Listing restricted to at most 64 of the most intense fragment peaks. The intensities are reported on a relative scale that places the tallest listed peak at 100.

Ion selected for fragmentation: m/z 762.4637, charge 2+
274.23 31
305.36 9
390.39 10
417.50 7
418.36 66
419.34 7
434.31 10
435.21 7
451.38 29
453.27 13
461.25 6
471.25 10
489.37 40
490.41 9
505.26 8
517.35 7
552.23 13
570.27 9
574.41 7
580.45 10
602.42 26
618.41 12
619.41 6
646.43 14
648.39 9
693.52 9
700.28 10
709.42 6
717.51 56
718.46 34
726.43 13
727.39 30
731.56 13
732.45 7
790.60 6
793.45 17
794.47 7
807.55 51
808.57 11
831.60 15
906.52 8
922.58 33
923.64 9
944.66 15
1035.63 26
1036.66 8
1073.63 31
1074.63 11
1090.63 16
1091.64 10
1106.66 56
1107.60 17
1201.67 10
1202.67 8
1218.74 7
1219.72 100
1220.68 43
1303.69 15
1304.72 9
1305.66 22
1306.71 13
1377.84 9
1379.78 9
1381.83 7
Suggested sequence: [iTRAQ8plex]-LAIDNLEK[iTRAQ8plex], 99%
Mods: an iTRAQ 8-plex tag on the N-terminus and an iTRAQ 8-plex tag on K8
Elemental formula: C54[13C]14H118N16[15N]2O20
Theoretical neutral mass: 1522.9180 Da
Share of listed intensity explained: 53%
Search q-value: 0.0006
Source protein: Vesicle transport protein SEC20 (Bnip1, Q8VHI8)
Neutral mass: 1522.913 Da
Stretches of unproven order: none
Peak identities: a1 (390.39), b1 (418.36), b1 iso1 (419.34), y1-NH3 (434.31), y1 (451.38), a2 (461.25), b2 (489.37), b2 iso1 (490.41), a3 (574.41), y2 (580.45), b3 (602.42), y3 (693.52), b4 (717.51), b4 iso1 (718.46), y4-NH3 (790.60), y4 (807.55), y4 iso1 (808.57), b5 (831.60), y5 (922.58), y5 iso1 (923.64), b6 (944.66), y6 (1035.63), y6 iso1 (1036.66), b7 (1073.63), b7 iso1 (1074.63), y7 (1106.66), y7 iso1 (1107.60)

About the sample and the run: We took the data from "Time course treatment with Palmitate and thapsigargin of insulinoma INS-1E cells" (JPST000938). Derived from Rattus rattus. Sample details: material: INS-1E insulinoma cells; strain: INS-1E. enzyme=trypsin. The measurements used LTQ Orbitrap Velos as the mass spectrometer and CID for fragmentation. Fragments were measured at unit resolution, so match them within 0.5 m/z.